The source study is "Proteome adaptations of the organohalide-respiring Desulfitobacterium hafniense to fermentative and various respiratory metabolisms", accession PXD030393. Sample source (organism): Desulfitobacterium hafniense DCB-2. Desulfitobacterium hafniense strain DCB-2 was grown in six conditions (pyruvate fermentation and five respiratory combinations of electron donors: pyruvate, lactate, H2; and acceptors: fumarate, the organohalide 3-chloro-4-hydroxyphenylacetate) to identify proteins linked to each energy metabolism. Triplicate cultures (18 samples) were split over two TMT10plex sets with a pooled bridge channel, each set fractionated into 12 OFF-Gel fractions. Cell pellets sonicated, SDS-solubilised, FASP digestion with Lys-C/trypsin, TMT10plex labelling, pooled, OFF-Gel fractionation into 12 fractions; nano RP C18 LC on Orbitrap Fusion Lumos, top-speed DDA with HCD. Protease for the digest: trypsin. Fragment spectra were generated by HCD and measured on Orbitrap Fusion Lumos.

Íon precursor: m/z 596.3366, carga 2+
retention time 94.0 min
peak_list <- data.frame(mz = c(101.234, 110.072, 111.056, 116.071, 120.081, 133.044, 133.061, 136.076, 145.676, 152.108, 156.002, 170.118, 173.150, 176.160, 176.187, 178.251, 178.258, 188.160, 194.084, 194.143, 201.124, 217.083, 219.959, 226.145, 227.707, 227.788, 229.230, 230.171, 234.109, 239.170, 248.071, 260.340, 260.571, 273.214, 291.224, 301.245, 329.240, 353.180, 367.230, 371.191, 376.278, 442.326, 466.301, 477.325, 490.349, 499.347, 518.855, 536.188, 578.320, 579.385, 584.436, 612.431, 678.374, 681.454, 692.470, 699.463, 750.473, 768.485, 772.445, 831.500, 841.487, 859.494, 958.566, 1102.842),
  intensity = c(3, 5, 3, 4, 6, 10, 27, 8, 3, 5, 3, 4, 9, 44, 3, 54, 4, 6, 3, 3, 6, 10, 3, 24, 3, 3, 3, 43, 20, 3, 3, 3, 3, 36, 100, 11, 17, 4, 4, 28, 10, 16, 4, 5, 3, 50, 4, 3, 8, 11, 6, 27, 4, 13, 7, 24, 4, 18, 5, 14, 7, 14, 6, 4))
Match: [TMT6plex]-VLGISC[Carbamidomethyl]VTN
Confidence: high
Molecular formula: C48[13C]4H91N12[15N]O16S
Calculated monoisotopic mass: 1190.6532 Da
Error: +4.6 ppm
Explained intensity: 40%
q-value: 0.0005
Protein: Purine nucleoside phosphorylase (Dhaf_3448, B8FPN4)
Position in protein: 231-239
Taxon: Desulfitobacterium hafniense
Ions assigned: {"133.044": "Imm-C(cam)", "133.061": "y1", "217.083": "y2-17", "230.171": "cleaved tag", "234.109": "y2", "301.245": "a1", "329.240": "b1", "442.326": "b2", "499.347": "b3", "584.436": "a4", "612.431": "b4", "681.454": "b5-18", "699.463": "b5", "831.500": "a6", "841.487": "b6-18", "859.494": "b6", "958.566": "b7"}